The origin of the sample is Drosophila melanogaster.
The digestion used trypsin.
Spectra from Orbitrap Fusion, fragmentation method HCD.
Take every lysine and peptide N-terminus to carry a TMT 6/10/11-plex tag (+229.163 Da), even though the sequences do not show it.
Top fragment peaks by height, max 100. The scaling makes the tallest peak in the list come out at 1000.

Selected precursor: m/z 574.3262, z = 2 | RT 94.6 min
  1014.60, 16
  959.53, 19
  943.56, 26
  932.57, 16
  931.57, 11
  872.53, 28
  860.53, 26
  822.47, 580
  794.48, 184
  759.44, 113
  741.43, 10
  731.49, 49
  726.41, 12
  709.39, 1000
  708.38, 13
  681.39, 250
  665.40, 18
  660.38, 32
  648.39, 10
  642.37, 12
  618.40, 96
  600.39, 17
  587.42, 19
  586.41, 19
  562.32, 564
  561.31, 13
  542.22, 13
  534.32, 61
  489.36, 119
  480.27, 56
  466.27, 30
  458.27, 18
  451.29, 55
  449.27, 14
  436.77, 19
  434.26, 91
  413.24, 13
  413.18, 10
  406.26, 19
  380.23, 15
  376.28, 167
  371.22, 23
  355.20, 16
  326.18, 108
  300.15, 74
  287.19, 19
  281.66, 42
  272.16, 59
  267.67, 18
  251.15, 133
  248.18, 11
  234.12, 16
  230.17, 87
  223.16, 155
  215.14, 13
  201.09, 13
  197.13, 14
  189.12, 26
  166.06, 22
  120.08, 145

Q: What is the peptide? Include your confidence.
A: {"GFQFIHIG": "high"}

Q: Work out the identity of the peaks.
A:
- y2, 189.12
- y3, 326.18
- b1, 287.19
- b2, 434.26
- b3, 562.32
- b4, 709.39
- b5, 822.47
- b6, 959.53
- b6^2, 480.27
- a2, 406.26
- a3, 534.32
- a4, 681.39
- a5, 794.48
- internal IH-28, 223.16
- internal IH, 251.15
- F immonium, 120.08
- tag ion, 230.17

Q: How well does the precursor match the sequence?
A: By calculation the m/z is 574.3267, which means an error of -0.9 ppm.